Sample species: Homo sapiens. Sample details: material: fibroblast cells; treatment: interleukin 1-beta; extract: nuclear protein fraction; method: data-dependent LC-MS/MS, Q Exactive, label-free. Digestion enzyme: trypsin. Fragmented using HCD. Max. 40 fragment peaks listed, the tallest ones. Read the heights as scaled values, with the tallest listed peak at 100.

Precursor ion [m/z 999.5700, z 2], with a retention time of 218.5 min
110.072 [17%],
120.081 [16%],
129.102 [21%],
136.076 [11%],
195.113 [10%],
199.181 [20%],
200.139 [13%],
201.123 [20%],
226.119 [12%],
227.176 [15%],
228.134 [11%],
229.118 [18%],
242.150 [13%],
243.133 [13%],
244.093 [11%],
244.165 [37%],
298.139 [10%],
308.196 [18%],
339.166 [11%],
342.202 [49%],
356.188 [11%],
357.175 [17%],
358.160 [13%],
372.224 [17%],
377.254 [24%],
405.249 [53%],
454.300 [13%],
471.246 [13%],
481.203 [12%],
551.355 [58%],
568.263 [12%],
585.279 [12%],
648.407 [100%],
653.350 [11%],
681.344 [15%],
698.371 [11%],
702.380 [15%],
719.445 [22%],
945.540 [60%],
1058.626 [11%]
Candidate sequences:
1) LLDLENIQIPEAPPPIPK as its M+1 isotope, 0.90
Monoisotopic mass: 1996.1245 Da
Explained intensity: 80%
Bonds covered: 10 of 17
Source protein: Engulfment and cell motility protein 2 (ELMO2, Q96JJ3)
Location: 691-708
Species: Homo sapiens
Measured neutral mass: 1997.125 Da (M+1 peak)
Peak identities:
y2 +PK	244.165
y4 +PI	454.300
y5 +P	551.355
y6 +P	648.407
y7 +A	719.445
y9 +PE	945.540
y10 +I	1058.626
b2 +LL	227.176
b3 +D	342.202
b6 +LEN	698.371
y1-H2O	129.102
b6-NH3	681.344
a2	199.181
internal PP	195.113
internal NI-CO	200.139
internal LD-CO	201.123
internal NI	228.134
internal LD	229.118
internal IQ	242.150
internal LE	243.133
internal EN	244.093
internal PEA	298.139
internal PPI	308.196
internal LEN-H2O	339.166
internal LEN	357.175
internal DLE	358.160
internal PPPI	405.249
internal LDLE	471.246